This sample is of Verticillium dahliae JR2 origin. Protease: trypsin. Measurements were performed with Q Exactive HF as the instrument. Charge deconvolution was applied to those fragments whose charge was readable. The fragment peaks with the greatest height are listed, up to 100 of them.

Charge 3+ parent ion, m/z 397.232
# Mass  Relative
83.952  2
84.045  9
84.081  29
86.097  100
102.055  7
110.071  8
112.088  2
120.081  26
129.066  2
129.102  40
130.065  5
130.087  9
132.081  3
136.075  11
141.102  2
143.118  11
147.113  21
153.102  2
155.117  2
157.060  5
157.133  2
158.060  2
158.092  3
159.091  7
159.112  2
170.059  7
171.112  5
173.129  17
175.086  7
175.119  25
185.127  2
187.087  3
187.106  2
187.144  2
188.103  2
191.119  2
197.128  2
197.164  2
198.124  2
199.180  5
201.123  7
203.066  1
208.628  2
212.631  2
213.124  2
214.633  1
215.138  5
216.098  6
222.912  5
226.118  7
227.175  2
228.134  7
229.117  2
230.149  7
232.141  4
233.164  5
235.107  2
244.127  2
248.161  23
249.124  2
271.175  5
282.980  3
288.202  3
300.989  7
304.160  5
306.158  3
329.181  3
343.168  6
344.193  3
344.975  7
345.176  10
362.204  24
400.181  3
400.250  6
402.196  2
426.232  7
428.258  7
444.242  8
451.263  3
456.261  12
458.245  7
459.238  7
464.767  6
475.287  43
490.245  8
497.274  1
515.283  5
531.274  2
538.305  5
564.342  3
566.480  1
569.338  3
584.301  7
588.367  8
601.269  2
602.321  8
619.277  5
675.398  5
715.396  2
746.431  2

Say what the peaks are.
y1: 147.113
y2: 248.161
y3: 362.204
y4: 475.287
y5: 588.367
y6: 675.398
y7: 746.431
b2: 203.066
b4: 444.242
b5: 515.283
b6: 602.321
b7: 715.396
y1-H2O: 129.102
y1-NH3: 130.087
y2-H2O: 230.149
y3-H2O: 344.193
y3-NH3: 345.176
b4-H2O: 426.232
b5-H2O: 497.274
b6-H2O: 584.301
internal LNT: 329.181
immonium K-NH3: 84.081
immonium L/I: 86.097

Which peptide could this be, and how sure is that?
SDKLASLLNTK [high]

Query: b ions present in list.
b2, b4, b5, b6 and b7.

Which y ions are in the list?
y1, y2, y3, y4, y5, y6 and y7.

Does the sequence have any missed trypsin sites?
1; cleavage was missed after K3.

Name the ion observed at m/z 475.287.
m/z 475.287 is y4: the last 4 residues (LNTK), charge 1+.